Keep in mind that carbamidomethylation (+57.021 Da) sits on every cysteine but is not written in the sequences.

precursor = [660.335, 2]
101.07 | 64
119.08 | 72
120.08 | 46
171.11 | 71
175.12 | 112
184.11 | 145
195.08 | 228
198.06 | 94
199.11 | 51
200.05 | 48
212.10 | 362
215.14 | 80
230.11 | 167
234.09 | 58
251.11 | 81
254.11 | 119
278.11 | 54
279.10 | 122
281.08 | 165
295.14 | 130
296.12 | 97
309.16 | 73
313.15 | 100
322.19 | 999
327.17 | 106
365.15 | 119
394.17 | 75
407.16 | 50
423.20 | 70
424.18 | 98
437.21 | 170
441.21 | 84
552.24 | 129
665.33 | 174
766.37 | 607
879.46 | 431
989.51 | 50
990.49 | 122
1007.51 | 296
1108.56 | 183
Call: NPTQITLDDFR, probability 0.99
Elemental formula: C57H90N16O20
Explained intensity: 83%
Bond coverage: 9 of 10
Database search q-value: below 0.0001
Source protein: Flagellar associated protein (CHLRE_02g081050v5, A0A2K3E0J7)
Protein positions: 347-357
Observed mass: 1318.655 Da
Stretches of unproven order: N1-P2
Peaks accounted for:
- 101.07: immonium Q
- 120.08: immonium F
- 171.11: int. PT-CO
- 175.12: y1
- 184.11: a2
- 195.08: b2-NH3
- 199.11: int. PT
- 212.10: b2
- 215.14: int. IT
- 230.11: int. TQ
- 295.14: b3-H2O
- 296.12: b3-NH3
- 309.16: int. PTQ-H2O
- 313.15: b3
- 322.19: y2
- 327.17: int. PTQ
- 423.20: b4-H2O
- 424.18: b4-NH3
- 437.21: y3
- 441.21: b4
- 552.24: y4
- 665.33: y5
- 766.37: y6
- 879.46: y7
- 989.51: y8-H2O
- 990.49: y8-NH3
- 1007.51: y8
- 1108.56: y9

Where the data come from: This sample is of Chlamydomonas reinhardtii origin. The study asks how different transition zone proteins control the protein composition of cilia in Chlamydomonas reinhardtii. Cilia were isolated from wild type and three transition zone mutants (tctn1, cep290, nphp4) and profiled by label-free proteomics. Experimental condition: strain: 21gr (CC-1690, mt+); genotype: wild type; material: cilia. Proteins were cut into peptides with trypsin. Instrument and fragmentation method: Q Exactive HF, HCD.